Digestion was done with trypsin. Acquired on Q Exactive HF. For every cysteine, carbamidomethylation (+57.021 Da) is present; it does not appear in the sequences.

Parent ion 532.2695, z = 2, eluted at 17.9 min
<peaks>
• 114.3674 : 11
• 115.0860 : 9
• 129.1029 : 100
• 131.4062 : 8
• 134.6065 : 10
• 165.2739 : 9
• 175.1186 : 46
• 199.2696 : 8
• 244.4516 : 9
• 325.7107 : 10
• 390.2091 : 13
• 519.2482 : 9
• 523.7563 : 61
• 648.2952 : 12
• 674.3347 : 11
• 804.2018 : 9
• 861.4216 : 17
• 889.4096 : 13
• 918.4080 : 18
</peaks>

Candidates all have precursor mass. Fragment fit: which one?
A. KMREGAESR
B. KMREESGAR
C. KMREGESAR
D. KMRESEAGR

KMREESGAR, candidate B.

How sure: 99%
Identified fragments: 175.12 [y1]; 390.21 [y4]; 519.25 [y5]; 648.30 [y6]; 674.33 [b5]; 889.41 [b8]; 918.41 [y8-NH3]; 861.42 [a8]; 523.76 [parent-NH3(2+)]